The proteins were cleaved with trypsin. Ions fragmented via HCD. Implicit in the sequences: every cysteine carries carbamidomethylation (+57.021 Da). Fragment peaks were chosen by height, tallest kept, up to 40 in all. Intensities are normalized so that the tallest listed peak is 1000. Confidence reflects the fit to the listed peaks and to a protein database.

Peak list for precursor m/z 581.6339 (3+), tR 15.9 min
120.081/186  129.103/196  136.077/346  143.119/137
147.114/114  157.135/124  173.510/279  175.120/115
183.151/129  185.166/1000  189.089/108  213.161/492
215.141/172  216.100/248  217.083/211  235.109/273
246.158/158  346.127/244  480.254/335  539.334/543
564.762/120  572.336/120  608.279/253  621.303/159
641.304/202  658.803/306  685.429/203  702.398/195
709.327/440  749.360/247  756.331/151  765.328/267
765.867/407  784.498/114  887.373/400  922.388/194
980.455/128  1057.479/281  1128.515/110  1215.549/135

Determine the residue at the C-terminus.
Arginine (R).

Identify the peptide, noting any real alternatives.
VILTTSAGIMDHEEAR
Estimated probability: 99%
Alternatives: -

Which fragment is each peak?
{"a2": 185.166, "b2": 213.161, "y13²⁺": 709.327, "y14²⁺": 765.867, "y7": 887.373, "y12²⁺": 658.803, "y9": 1057.479, "y11²⁺": 608.279, "SAG internal": 216.100, "y5": 641.304, "LT internal": 215.141, "y2": 246.158, "y6": 756.331, "y11": 1215.549, "y10²⁺": 564.762, "y1": 175.120, "y10": 1128.515, "TS internal": 189.089}